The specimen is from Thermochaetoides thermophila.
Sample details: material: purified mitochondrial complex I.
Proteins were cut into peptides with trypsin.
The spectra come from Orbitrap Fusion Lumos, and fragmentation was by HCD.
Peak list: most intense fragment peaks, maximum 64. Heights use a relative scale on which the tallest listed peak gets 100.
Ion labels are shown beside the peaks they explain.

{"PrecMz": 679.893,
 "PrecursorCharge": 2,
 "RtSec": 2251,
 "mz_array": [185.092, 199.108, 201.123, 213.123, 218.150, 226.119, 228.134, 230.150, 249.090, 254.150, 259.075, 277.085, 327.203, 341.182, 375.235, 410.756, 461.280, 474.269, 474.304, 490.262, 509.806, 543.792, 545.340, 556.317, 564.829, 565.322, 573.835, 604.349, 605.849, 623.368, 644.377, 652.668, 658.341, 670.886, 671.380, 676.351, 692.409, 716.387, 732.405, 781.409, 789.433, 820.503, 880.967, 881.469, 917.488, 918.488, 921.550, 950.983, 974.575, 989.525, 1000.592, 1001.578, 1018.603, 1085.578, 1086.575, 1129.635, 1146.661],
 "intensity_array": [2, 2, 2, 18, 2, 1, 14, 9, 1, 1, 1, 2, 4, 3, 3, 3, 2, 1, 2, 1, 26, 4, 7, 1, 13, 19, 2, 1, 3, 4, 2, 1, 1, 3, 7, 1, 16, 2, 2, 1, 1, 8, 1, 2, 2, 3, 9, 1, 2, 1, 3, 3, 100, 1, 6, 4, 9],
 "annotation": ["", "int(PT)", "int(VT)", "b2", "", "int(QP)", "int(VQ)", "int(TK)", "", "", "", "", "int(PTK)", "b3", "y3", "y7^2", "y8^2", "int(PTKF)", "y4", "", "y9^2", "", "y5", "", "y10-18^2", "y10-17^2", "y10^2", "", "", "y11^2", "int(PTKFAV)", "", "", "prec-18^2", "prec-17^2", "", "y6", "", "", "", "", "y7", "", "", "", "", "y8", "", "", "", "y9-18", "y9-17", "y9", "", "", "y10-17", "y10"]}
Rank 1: [Acetyl]-AVQPTKFAVTVR
Assignment confidence: secure
Modifications: acetylation on the N-terminus | Chemical formula: C62H103N17O17 | Calculated monoisotopic mass: 1357.7718 Da | Cleavages seen: 9 of 11 | Protein match: NADH-ubiquinone oxidoreductase B14 subunit-like protein (CTHT_0023140, G0S4Q3) | Protein's organism: Chaetomium thermophilum | Precursor neutral mass: 1357.771 Da